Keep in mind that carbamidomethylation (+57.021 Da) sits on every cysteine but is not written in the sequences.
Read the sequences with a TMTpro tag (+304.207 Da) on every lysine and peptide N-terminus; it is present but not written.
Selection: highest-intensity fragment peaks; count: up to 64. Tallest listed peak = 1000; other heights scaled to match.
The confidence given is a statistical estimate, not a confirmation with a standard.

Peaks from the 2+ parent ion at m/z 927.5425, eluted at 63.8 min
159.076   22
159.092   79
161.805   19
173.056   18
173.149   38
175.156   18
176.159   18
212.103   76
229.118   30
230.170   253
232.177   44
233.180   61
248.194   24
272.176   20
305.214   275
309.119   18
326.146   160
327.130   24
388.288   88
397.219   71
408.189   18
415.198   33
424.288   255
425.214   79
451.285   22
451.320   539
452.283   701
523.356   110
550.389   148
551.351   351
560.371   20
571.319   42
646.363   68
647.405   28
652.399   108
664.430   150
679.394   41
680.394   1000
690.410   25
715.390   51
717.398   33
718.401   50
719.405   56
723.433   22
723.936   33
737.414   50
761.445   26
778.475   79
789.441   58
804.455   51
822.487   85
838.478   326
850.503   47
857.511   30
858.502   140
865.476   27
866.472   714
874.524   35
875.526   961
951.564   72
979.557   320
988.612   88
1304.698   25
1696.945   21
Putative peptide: FVEWIPNNVK (0.99)
Modifications: only the fixed ones
Formula: C76[13C]14H138N16[15N]4O21
Calculated monoisotopic mass: 1853.0697 Da
Precursor mass error: +0.4 ppm
Share of listed intensity explained: 81%
Backbone bonds with an ion: 9 of 9
Termini: one end was not made by the enzyme
Order taken from the database: none
Ions assigned: immonium W 159.092; internal-PN 212.103; internal-VE 229.118; whole tag 305.214; internal-PNN 326.146; internal-VEW 415.198; a1 424.288; internal-PNNV 425.214; y1 451.320; b1 452.283; a2 523.356; y2 550.389; b2 551.351; y3-NH3 647.405; a3 652.399; y3 664.430; b3 680.394; y4-NH3 761.445; y4 778.475; a4 838.478; y5-NH3 858.502; b4 866.472; y5 875.526; a5 951.564; b5 979.557; y6 988.612; b8 1304.698

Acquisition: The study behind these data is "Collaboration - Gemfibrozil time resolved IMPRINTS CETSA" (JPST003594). Organism: Homo sapiens. Sample conditions: strain: PC3; fraction: 18. Proteolysis was carried out with trypsin. Instrument: Q Exactive, HCD.